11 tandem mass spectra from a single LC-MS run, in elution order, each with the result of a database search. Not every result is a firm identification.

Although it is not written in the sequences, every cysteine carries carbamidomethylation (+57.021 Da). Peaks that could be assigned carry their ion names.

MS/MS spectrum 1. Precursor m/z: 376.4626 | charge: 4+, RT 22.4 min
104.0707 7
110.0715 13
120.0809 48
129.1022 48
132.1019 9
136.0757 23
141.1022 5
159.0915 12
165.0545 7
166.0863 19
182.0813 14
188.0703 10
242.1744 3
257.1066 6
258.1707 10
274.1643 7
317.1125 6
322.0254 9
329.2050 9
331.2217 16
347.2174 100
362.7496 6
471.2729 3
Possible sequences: unknown

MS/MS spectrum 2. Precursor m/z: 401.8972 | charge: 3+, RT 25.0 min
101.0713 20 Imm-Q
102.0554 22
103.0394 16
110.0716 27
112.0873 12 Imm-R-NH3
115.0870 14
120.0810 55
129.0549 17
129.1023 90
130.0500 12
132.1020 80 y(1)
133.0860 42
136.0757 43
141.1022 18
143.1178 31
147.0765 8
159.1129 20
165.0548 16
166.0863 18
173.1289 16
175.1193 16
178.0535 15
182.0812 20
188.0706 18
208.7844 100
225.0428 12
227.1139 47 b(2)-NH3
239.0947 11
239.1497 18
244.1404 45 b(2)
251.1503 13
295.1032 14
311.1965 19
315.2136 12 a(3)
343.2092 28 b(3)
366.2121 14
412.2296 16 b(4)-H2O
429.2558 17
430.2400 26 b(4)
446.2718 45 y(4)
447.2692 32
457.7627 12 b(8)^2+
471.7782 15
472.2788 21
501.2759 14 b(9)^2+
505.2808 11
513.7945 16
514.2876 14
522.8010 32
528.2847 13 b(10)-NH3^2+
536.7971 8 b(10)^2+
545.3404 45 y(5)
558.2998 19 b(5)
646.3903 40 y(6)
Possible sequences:
* SRVSQTVRSAL, probability 99%
Modifications: none
Elemental formula: C49H90N18O17
Precursor mass error: -2.8 ppm
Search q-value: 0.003
Stretches of unproven order: S1-R2

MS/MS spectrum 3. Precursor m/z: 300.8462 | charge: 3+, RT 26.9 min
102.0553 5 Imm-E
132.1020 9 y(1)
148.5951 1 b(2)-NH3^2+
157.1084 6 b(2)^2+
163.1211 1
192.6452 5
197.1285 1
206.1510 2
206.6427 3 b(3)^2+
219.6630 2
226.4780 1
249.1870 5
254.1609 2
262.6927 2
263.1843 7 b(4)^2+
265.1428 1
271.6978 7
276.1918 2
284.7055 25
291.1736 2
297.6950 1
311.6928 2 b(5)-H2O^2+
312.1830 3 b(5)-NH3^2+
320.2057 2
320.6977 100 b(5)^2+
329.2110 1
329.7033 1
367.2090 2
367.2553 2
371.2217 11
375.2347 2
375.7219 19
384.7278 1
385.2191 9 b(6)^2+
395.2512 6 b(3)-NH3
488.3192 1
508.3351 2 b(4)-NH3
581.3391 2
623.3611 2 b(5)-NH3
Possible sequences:
* RRVLDEL, probability 80%
* RRVLDEI, probability 15%

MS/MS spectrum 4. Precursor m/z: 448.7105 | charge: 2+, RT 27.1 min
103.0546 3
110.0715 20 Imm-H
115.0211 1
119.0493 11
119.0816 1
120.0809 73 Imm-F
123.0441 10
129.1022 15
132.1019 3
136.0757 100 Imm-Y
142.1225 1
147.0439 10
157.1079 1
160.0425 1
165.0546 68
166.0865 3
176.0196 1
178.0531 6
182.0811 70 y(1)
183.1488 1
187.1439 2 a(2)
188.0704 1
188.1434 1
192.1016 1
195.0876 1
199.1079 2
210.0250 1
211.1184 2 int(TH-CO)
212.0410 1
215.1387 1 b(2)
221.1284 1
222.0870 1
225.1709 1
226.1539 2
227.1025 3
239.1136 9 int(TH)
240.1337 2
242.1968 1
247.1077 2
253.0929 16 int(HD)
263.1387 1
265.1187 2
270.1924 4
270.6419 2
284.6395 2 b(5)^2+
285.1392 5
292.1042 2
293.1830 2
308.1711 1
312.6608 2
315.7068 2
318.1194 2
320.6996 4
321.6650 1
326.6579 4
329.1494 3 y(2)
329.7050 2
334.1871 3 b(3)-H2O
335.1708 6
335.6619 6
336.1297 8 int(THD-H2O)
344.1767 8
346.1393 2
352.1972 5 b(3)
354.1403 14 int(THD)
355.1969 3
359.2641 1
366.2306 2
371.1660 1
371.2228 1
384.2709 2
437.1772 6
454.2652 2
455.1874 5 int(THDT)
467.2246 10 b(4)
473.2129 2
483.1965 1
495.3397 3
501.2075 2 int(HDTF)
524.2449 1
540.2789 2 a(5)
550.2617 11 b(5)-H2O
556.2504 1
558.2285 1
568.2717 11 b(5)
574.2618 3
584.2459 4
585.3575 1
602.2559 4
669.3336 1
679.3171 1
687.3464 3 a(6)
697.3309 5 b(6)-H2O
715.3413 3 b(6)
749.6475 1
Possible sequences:
* ITHDTFY, probability 65%

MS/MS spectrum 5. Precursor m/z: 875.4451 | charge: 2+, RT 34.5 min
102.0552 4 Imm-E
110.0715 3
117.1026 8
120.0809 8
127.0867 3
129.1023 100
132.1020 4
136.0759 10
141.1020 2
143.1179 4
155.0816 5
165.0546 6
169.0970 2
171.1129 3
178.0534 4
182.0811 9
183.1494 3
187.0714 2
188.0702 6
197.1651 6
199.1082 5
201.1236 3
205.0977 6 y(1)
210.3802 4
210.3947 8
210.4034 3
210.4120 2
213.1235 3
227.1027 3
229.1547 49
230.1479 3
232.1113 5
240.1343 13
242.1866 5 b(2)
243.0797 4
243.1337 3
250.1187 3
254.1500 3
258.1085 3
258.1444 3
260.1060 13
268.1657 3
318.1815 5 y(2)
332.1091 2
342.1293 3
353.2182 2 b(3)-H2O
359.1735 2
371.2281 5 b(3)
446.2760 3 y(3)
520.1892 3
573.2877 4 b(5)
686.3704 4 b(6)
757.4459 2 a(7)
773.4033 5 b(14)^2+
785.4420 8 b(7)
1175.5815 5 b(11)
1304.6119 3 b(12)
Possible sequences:
* KIESDLVSTSDEKIW, probability 90%
Modifications: none
Elemental formula: C77H124N18O28
Precursor mass error: -4.3 ppm
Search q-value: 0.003
Stretches of unproven order: K1-I2, S4-D5, S8-D11

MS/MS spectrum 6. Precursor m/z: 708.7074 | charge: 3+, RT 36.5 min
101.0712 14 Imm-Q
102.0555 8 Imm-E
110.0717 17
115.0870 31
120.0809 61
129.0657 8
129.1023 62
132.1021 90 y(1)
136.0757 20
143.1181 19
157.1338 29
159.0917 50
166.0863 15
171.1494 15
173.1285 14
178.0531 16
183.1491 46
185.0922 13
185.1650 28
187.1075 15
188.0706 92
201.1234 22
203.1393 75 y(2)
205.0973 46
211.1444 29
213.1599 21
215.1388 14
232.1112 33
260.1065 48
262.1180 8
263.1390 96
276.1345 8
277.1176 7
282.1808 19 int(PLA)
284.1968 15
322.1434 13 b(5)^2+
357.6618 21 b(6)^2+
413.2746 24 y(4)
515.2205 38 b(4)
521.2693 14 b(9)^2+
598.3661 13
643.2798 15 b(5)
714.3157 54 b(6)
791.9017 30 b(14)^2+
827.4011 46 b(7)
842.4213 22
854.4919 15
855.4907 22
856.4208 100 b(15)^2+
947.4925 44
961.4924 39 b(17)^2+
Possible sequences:
* RDQDQALITGVNRDEPLAL, probability 99%
Modifications: none
Elemental formula: C89H150N28O32
Precursor mass error: +1.5 ppm
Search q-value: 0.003
Stretches of unproven order: R1-D4, I8-T9, G10-D14, P16-L17

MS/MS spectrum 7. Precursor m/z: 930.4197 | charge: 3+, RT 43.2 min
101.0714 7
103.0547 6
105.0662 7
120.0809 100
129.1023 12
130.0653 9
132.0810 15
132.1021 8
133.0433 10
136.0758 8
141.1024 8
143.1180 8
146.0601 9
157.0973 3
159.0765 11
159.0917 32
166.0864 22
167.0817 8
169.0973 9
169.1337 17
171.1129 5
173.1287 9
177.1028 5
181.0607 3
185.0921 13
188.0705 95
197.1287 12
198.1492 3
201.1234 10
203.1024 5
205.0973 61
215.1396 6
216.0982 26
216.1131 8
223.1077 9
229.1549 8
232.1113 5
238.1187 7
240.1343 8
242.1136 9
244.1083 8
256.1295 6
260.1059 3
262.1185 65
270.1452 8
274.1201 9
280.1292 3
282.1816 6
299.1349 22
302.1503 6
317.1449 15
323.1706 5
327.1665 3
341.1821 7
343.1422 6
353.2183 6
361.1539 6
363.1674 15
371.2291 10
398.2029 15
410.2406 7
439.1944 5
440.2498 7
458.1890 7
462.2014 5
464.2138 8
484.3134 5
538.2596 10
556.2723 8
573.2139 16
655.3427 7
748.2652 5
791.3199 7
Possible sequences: no confident match

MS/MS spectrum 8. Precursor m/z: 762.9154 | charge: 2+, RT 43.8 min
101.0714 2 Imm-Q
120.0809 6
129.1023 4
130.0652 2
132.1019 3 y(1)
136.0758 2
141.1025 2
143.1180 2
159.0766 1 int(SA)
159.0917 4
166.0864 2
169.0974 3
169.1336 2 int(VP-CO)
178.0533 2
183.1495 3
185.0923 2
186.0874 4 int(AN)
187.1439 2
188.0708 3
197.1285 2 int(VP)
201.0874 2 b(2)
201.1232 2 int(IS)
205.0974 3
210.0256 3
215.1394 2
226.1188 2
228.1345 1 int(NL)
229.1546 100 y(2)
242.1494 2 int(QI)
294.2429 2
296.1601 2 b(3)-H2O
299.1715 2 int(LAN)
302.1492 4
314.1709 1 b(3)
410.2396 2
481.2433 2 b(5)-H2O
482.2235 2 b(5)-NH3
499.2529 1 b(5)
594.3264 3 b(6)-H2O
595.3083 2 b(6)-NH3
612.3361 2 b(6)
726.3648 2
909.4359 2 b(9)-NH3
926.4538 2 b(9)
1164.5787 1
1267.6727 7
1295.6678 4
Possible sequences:
* EALANLEGQISAVPL, probability 99%
Modifications: none
Elemental formula: C67H113N17O23
Precursor mass error: -2.1 ppm
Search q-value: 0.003
Stretches of unproven order: E1-A2, A4-N5, E7-Q9, I10-V13

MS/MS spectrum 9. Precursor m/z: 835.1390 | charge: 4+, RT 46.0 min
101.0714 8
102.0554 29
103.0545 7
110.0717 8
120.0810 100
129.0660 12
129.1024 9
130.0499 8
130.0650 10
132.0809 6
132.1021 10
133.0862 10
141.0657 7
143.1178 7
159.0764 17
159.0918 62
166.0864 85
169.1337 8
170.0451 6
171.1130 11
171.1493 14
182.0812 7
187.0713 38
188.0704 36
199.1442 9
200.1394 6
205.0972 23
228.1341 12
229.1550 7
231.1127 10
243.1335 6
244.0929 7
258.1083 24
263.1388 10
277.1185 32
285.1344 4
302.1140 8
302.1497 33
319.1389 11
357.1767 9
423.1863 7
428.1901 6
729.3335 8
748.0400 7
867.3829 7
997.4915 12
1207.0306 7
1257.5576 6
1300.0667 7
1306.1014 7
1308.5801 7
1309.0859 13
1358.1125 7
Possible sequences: no confident match

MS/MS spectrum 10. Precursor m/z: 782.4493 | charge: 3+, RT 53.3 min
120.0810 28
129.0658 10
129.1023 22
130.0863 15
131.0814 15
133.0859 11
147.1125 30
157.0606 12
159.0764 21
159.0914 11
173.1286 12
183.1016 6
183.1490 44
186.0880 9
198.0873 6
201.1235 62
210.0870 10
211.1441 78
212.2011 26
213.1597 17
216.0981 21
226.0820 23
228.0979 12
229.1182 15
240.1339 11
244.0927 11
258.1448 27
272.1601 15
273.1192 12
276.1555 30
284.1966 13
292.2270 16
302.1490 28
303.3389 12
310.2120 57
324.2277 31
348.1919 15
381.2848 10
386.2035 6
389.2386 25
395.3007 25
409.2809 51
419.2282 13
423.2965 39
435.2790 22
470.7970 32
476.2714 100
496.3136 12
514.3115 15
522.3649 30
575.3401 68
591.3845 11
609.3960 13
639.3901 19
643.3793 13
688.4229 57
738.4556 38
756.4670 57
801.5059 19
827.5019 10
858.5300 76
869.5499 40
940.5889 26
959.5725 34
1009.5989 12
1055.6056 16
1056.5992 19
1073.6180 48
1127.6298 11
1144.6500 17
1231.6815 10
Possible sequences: no peptide assigned

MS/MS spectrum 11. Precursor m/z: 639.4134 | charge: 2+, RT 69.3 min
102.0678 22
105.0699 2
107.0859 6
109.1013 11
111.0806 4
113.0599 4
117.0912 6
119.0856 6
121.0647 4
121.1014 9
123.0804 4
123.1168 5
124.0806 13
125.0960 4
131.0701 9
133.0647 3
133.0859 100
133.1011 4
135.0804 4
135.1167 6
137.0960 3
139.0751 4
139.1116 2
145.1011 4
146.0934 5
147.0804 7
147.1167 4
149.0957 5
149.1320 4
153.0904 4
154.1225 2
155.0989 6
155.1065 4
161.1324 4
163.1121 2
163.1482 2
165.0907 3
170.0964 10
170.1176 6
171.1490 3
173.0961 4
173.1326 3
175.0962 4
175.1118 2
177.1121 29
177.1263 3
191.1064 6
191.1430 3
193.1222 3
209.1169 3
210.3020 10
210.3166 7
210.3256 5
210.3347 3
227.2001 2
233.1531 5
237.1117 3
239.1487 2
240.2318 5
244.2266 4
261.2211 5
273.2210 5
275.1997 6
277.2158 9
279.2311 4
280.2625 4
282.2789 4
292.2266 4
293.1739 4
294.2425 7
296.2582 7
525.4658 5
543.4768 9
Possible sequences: none found

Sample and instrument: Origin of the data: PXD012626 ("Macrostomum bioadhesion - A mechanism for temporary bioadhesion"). The material is from Macrostomum lignano. Experimental condition: strain: DV1; material: adhesive footprints. Peptides were generated by digestion with chymotrypsin. How were the spectra acquired? On Q Exactive, using HCD.